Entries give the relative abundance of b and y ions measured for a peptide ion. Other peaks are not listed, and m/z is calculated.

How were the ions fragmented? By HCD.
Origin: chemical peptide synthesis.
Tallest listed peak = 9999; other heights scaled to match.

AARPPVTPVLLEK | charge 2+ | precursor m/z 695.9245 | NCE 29
1002.609:9999 b_10
501.808:8100 b_10(2+)
889.525:8100 b_9
1115.693:7900 b_11
299.183:7499 b_3
276.155:7099 y_2
1092.666:6298 y_10
1244.736:6098 b_12
502.324:5600 y_4
147.113:5497 y_1
389.239:5097 y_3
693.404:5000 b_7
445.266:4299 b_9(2+)
558.350:4199 b_11(2+)
698.445:2199 y_6
546.837:2099 y_10(2+)
395.732:1899 b_8(2+)
622.872:1300 b_12(2+)
592.357:1200 b_6
799.492:500 y_7

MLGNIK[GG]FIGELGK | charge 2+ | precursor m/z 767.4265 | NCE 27
1005.573:9999 y_8
503.282:8300 y_5
763.435:7900 y_7
645.364:7201 y_11(2+)
1289.721:6000 y_11
204.134:4199 y_2
616.366:3401 y_6
701.906:3401 y_12(2+)
317.218:3200 y_3
416.196:3200 b_4
245.132:3100 b_2
1118.657:3100 y_9
529.280:2700 b_5
1031.571:2300 b_8
771.418:2099 b_6
616.854:1600 y_10(2+)
918.487:1500 b_7
559.832:1300 y_9(2+)
1232.700:1300 y_10
1330.719:1200 b_11
446.261:1100 y_4
1217.635:1100 b_10
302.153:1000 b_3
147.113:800 y_1
1402.805:500 y_12
1088.592:400 b_9

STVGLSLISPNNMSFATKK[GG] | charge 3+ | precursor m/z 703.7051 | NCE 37
389.251:9999 y_2
795.436:9999 y_6
261.156:9398 y_1
490.298:8998 y_3
561.336:7299 y_4
708.404:5800 y_5
189.087:5400 b_2
345.177:4099 b_4
1251.615:3798 y_10
926.476:2700 y_7
626.311:2600 y_10(2+)
1338.647:2500 y_11
1040.519:2099 y_8
1154.562:1700 y_9
458.261:1300 b_5
545.293:800 b_6
669.827:600 y_11(2+)
131.081:400 y_1(2+)

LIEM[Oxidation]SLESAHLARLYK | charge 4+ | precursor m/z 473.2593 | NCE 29
594.330:9999 y_10(2+)
694.388:7699 y_12(2+)
529.809:6000 y_9(2+)
650.872:3200 y_11(2+)
227.175:2400 b_2
450.774:2199 y_7(2+)
650.398:1500 y_5
767.906:1400 y_13(2+)
434.251:1100 y_11(3+)
590.285:1100 b_5
763.482:1100 y_6
147.113:1000 y_1
486.293:1000 y_8(2+)
512.273:1000 y_13(3+)
832.412:800 b_7
555.287:700 y_14(3+)
592.982:600 y_15(3+)
310.176:500 y_2
503.253:500 b_4
900.541:500 y_7
356.218:400 b_3
353.542:300 y_9(3+)
382.245:300 y_6(2+)
463.261:300 y_12(3+)
579.361:300 y_4
300.852:200 y_7(3+)
423.260:200 y_3
703.370:200 b_6
971.578:200 y_8
1058.611:200 y_9
1187.653:100 y_10

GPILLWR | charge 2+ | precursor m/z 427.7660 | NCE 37
155.081:9999 b_2
587.366:9398 y_4
175.119:7797 y_1
700.450:5000 y_5
474.282:4499 y_3
361.198:2500 y_2
268.166:1300 b_3
381.250:100 b_4